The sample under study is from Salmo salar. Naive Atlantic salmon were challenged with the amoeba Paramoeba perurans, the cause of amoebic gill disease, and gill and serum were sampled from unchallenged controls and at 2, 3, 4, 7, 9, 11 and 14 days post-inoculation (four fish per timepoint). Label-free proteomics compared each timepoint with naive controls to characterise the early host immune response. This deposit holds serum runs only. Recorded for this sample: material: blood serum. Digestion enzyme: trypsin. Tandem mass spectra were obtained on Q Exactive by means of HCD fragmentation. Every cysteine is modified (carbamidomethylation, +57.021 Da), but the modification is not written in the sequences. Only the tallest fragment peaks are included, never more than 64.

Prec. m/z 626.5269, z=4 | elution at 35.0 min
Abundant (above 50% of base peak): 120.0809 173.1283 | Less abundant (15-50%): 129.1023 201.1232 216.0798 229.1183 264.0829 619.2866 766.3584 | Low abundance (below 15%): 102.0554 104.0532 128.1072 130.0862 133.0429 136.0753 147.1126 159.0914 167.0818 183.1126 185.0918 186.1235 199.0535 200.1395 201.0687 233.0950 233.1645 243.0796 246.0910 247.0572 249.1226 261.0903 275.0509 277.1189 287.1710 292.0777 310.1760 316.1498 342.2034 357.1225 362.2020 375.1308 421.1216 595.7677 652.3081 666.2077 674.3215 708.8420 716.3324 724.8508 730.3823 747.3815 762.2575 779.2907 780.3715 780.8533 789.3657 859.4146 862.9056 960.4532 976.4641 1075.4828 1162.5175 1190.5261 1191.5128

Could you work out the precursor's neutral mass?
The value is 2502.078 Da, the product of (m/z − 1.00728) and 4.

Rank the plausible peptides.
CMEMNLFETGKWNDKPCSQK (confidence 99%)

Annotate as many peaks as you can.
102.0554: imm E, 104.0532: imm M, 120.0809: imm F, 129.1023: y1-H2O, 130.0862: y1-NH3, 133.0429: a1, 147.1126: y1, 159.0914: imm W, 264.0829: a2, 287.1710: internal TGK, 292.0777: b2, 357.1225: internal EMN-H2O, 362.2020: y3, 375.1308: internal EMN, 421.1216: b3, 619.2866: y5, 666.2077: b5, 674.3215: y11++, 716.3324: y12-NH3++, 724.8508: y12++, 747.3815: y6, 762.2575: b6-NH3, 779.2907: b6, 780.3715: y13-H2O++, 780.8533: y13-NH3++, 789.3657: y13++, 862.9056: y14++, 976.4641: y8, 1162.5175: y9

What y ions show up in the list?
y1, y3, y5, y6, y8, y9, y11, y12, y13 and y14.

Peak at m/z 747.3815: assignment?
The ion observed at m/z 747.3815 is y6. It represents the last 6 residues (KPCSQK), charge 1+.

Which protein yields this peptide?
Lectin (LOC106597314, A0A1S3QVR5), residues 147 to 166.

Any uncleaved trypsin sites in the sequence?
Total missed: 1 (after K11).